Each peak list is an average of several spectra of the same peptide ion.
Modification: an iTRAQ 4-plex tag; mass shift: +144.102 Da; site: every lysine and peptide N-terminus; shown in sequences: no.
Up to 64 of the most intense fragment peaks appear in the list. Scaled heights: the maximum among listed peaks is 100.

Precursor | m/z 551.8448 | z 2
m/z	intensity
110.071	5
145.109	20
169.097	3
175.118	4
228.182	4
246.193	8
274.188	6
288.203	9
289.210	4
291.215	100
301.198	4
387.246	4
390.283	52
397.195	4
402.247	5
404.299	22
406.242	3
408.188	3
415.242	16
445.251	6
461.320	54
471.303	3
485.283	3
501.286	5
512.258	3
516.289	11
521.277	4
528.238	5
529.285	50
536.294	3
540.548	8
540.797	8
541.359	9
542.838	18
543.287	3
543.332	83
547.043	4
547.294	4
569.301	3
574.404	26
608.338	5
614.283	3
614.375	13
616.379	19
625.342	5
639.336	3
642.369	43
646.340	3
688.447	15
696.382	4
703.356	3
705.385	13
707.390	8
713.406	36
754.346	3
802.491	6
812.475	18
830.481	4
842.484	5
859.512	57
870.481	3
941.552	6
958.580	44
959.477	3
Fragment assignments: y1 291.215; y2 390.283; y3 461.320; y4 574.404; y5 688.447; y6 802.491; y7 859.512; b2 301.198; b3 415.242; b4 529.285; b5 642.369; b6 713.406; b7 812.475; y1-17 274.188; y7-17 842.484; b4-17 512.258; b5-17 625.342; b6-17 696.382; a3 387.246; a4 501.286; a5 614.375; p-18(2+) 542.838; p-17(2+) 543.332; tag ion 145.109
Proposed sequence: VGNNLAVK
Estimated confidence: very strong
Modified residues: only the fixed ones
Molecular formula: C43[13C]6H87N13[15N]2O13
Matched intensity: 70%

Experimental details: In terms of species, the sample is from Plasmodium falciparum. Precursor fragmentation: HCD.